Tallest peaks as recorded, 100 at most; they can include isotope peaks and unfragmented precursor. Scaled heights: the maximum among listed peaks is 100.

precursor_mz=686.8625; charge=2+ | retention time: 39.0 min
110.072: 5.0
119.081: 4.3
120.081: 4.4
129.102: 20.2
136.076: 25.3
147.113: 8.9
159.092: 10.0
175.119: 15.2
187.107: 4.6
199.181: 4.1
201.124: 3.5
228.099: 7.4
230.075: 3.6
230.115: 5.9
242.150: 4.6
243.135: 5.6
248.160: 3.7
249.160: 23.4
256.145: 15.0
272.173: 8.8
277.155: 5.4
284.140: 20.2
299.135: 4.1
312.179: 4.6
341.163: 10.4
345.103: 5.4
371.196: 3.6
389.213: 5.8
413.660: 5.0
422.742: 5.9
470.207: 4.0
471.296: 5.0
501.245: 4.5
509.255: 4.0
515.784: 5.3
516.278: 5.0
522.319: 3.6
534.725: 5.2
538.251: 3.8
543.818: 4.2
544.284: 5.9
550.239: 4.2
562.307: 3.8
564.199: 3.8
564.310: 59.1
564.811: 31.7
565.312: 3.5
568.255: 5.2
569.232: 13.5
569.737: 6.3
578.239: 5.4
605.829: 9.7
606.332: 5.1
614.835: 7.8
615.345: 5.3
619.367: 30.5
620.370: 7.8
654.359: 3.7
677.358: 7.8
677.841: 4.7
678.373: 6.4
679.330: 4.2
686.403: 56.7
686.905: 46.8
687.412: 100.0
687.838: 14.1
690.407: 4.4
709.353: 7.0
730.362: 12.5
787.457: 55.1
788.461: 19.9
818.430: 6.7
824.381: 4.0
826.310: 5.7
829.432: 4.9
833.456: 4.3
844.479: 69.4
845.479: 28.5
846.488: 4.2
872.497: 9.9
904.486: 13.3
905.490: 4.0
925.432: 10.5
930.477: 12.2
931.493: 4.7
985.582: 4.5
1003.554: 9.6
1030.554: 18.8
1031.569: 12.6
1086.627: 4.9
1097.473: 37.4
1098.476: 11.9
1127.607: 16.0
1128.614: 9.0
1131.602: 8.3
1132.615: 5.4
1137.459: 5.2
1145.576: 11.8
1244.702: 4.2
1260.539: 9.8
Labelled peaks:
* 175.119 = y1 +R
* 312.179 = y2 +H
* 522.319 = y4 +PL
* 619.367 = y5 +P
* 690.407 = y6 +A
* 787.457 = y7 +P
* 844.479 = y8 +G
* 422.742 = y8(2+)
* 1030.554 = y9 +W
* 515.784 = y9(2+)
* 1127.607 = y10 +P
* 564.310 = y10(2+)
* 614.835 = y11(2+) +T
* 605.829 = y11-H2O(2+)
* 228.099 = b3-H2O
* 568.255 = b6-H2O
* 341.163 = internal PWG
* 110.072 = imm. H
* 159.092 = imm. W
* 564.811 = y10(2+) M+1
* 565.312 = y10(2+) M+2
* 606.332 = y11-H2O(2+) M+1
* 620.370 = y5 M+1
* 788.461 = y7 M+1
* 845.479 = y8 M+1
* 846.488 = y8 M+2
* 1128.614 = y10 M+1
Putative peptide: GSTPWGPAPPLHR [confident, 99%]
PTMs: none | Backbone bonds with an ion: 10 of 12 | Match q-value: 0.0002 | Organism: Mus musculus | Stretches of unproven order: G1-S2, P10-L11
Likely also present: KLQVATAVQWTK, 2+, precursor 686.90. Ions: y1 147.113, y2 248.160, y7 833.456, y8 904.486, y9 1003.554, y11 1244.702

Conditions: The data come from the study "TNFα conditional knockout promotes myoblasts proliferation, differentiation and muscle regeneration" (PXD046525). Organism: Mus musculus. Conditions of this sample: material: primary myoblasts; genotype: floxed control (Tnf flox); time: 2 days differentiation; extract: cytoplasmic protein fraction. Digestion was done with trypsin. Recorded with HCD fragmentation (instrument: Orbitrap Exploris 480).